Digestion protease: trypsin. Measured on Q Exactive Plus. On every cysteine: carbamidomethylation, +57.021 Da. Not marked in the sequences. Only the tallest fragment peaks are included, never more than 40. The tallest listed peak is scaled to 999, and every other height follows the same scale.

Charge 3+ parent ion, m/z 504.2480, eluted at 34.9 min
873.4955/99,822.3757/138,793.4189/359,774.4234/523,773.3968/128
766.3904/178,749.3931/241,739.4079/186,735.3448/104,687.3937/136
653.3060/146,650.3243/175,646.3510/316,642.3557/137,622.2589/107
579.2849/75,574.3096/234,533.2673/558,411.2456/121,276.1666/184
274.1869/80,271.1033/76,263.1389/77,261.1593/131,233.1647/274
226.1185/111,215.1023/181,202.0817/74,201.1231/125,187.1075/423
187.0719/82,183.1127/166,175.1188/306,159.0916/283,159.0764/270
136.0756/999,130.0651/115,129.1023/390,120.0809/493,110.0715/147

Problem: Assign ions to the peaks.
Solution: y1 +R = 175.1188 | y2 +V = 274.1869 | y3 +H = 411.2456 | y4 +Y = 574.3096 | y5 +L = 687.3937 | y6 +S = 774.4234 | y7 +V = 873.4955 | b2 +DA = 187.0719 | a2 = 159.0764 | internal SGG = 202.0817 | Imm-H = 110.0715 | Imm-Y = 136.0756

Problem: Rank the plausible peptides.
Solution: DAYSGGSVSLYHVR - 0.99

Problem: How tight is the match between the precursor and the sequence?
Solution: Using the theoretical m/z of 504.2477, one obtains an error of +0.6 ppm.

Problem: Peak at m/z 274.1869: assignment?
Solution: What appears at m/z 274.1869 is y2, namely the last 2 residues (VR), charge 1+.

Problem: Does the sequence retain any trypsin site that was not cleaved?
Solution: No missed cleavages.